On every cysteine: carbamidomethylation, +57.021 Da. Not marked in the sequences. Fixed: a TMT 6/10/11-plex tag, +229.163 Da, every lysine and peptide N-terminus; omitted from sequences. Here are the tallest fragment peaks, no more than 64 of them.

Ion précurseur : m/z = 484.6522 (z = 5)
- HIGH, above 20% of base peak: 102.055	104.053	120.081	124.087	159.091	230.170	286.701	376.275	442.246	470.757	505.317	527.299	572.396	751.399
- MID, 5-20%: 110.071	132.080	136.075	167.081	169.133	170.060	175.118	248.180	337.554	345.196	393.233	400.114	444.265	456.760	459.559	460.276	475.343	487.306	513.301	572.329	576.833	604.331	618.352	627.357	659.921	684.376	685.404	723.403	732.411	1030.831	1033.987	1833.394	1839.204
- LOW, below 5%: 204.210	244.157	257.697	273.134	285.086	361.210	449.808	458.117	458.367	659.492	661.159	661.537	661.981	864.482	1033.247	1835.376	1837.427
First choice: YPIEHGIITNWDDMEK
Assignment confidence: 99%
Modified residues: only the fixed ones | Theoretical neutral mass: 2418.2295 Da | Explained intensity: 40% | Bonds covered: 7 of 15 | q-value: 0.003 | Observed mass: 2418.225 Da | Order not shown by the fragments: P2-E4, H5-I8, W11-M14
Peak annotations: 102.055 is immonium E, 104.053 is immonium M, 110.071 is immonium H, 136.075 is immonium Y, 159.091 is immonium W, 230.170 is whole tag, 244.157 is y2-H2O++, 376.275 is y1, 393.233 is b1, 487.306 is y2-H2O, 505.317 is y2, 576.833 is b8++, 618.352 is y3-H2O, 627.357 is b9++, 684.376 is b10++, 732.411 is b4

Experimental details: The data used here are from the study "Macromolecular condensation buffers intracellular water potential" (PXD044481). The sample comes from Mus musculus. Recorded for this sample: material: primary lung fibroblasts; tmt channels: control, hypoosmotic, hyperosmotic, low temperature, high temperature (duplicates) mixed in one run. Digest: trypsin. MS instrument: Q Exactive | fragmentation: HCD.